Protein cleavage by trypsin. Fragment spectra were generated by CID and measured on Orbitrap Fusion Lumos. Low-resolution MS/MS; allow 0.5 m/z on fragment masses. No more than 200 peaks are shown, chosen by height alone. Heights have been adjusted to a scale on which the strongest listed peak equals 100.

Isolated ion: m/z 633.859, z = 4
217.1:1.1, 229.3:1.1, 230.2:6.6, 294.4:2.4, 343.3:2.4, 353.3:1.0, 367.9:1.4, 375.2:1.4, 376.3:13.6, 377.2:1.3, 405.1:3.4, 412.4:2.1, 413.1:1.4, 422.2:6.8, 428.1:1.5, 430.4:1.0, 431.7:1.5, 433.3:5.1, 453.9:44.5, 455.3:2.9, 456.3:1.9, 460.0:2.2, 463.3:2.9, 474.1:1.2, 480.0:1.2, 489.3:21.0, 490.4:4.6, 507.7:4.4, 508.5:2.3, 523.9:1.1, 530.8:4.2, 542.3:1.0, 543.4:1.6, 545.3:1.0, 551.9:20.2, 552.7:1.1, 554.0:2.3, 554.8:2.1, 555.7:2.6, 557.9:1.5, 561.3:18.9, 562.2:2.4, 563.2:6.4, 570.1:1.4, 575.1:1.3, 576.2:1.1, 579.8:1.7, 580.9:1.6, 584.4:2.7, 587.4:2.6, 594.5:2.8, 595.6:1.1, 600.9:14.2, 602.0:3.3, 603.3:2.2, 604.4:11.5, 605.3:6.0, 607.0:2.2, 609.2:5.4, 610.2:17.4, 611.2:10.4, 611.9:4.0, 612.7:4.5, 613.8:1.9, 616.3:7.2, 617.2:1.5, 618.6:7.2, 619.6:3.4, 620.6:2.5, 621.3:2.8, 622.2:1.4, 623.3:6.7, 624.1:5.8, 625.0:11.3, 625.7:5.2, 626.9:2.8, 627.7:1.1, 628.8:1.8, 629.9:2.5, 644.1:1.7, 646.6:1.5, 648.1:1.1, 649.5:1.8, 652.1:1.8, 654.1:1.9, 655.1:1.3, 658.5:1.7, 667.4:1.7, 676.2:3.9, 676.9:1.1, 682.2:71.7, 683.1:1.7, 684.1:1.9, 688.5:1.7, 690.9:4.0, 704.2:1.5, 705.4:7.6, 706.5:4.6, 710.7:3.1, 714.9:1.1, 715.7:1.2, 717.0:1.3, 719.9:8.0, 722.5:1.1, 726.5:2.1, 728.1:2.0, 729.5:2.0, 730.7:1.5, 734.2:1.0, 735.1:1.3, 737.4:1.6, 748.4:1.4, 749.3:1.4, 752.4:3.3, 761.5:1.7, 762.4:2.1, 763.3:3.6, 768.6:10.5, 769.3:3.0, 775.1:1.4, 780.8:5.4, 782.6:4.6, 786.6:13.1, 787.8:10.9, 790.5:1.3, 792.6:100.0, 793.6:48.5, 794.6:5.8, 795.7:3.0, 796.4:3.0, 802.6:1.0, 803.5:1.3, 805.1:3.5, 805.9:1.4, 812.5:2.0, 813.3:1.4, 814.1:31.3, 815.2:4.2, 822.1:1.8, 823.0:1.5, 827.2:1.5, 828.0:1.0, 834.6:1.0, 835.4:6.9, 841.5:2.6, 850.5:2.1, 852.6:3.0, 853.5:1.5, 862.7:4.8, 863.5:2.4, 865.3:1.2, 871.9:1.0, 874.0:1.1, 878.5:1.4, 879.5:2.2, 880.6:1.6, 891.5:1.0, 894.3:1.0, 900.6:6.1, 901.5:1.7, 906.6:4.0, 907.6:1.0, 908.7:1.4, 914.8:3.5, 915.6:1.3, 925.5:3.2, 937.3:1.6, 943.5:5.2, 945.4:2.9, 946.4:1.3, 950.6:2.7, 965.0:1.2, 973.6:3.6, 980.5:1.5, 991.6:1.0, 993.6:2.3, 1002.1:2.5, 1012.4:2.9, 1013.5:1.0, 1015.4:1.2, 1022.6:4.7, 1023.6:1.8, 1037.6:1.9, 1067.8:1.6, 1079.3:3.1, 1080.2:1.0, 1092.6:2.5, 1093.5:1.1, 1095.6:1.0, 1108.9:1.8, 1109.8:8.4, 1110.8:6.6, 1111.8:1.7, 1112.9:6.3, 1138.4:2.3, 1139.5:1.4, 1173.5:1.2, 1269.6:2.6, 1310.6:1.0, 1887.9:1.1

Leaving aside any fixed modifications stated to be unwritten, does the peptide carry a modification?
The answer is yes: a TMT 6/10/11-plex tag on the N-terminus, a TMT 6/10/11-plex tag on K1, a TMT 6/10/11-plex tag on K5, carbamidomethylation on C7, carbamidomethylation on C8 and a TMT 6/10/11-plex tag on K13.

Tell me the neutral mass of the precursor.
(m/z − 1.00728) × 4 = 2531.407 Da.

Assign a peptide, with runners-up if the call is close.
[TMT6plex]-K[TMT6plex]FGDK[TMT6plex]PC[Carbamidomethyl]C[Carbamidomethyl]FTDLK[TMT6plex]
ID confidence: confident, 99%

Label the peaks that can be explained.
376.3 is y_1, 489.3 is y_2, 604.4 is y_3, 705.4 is y_4, 852.6 is y_5, 1012.4 is y_6, 1269.6 is y_8, 814.1 is y_9++, 973.6 is y_12++, 906.6 is b_4, 453.9 is b_4++, 561.3 is b_8+++, 610.2 is b_9+++, 1022.6 is b_11++, 682.2 is b_11+++, 377.2 is y_1 isotope, 490.4 is y_2 isotope, 605.3 is y_3 isotope, 853.5 is y_5 isotope, 907.6 is b_4 isotope, 1013.5 is y_6 isotope

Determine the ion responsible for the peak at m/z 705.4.
m/z 705.4 is due to y_4, that is, the last 4 residues (TDLK), charge 1+.

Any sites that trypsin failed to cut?
The count is 1, after K1.

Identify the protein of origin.
N-alpha-acetyltransferase 25, NatB auxiliary subunit (NAA25, Q14CX7), residues 358 to 370.